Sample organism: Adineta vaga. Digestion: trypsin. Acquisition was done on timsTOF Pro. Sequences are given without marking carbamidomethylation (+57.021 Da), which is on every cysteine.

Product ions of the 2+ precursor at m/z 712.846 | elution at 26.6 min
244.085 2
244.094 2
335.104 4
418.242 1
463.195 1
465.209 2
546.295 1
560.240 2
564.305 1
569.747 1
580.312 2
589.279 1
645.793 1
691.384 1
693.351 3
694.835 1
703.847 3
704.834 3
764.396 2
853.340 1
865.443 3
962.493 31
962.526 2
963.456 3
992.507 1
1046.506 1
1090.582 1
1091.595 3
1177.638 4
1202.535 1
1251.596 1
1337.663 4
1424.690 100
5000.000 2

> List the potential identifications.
{"SCSKPTAEEFLR": "confident"}

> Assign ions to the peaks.
y4+ at 564.305, y5+ +E at 693.351, y6+ +A at 764.396, y7+ +T at 865.443, y8+ +P at 962.493, y9+ +K at 1090.582, y10+ +S at 1177.638, y11+ +C at 1337.663, b3+ +SCS at 335.104, b4+ +K at 463.195, b5+ +P at 560.240, y3-NH3+ at 418.242, y4-H2O+ at 546.295, y10-H2O++ at 580.312, prec-H2O++ at 703.847, prec+ at 1424.690

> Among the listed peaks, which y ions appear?
y4, y5, y6, y7, y8, y9, y10 and y11.